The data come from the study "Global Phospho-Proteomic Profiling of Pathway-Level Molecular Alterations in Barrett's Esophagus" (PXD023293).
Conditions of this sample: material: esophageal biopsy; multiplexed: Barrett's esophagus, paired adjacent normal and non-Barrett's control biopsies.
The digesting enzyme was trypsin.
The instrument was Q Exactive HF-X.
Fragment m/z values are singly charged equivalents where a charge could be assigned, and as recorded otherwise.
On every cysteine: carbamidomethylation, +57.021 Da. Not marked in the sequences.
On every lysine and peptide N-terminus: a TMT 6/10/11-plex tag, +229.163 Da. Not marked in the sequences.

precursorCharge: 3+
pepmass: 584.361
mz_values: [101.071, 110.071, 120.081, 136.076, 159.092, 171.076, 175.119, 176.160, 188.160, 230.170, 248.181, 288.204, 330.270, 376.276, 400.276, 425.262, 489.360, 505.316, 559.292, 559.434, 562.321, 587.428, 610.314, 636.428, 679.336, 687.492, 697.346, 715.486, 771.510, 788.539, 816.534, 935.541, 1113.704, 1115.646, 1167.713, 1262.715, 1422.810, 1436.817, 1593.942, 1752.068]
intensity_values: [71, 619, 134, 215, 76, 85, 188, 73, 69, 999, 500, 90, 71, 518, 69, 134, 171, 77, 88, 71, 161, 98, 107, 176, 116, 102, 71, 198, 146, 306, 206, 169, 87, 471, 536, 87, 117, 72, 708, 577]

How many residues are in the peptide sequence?
Its length is 9 residues.

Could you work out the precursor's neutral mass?
1750.061 Da, the result of (m/z minus 1.00728) times 3.

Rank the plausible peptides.
KQTPSDFLK
Certainty: 0.99
Alternatives: none in contention

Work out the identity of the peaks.
101.071 -> Q immonium; 120.081 -> F immonium; 230.170 -> intact tag; 376.276 -> y1; 489.360 -> y2; 559.434 -> a1; 587.428 -> b1; 636.428 -> y3; 687.492 -> a2; 715.486 -> b2; 788.539 -> a3; 816.534 -> b3; 935.541 -> y6; 1115.646 -> b6; 1262.715 -> b7

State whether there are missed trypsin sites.
Missed cleavages: 1; C-terminal to K1.

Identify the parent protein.
U6 snRNA-associated Sm-like protein LSm6 (LSM6, P62312), residues 5 to 13.

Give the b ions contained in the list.
b1, b2, b3, b6 and b7.

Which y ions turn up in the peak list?
y1, y2, y3 and y6.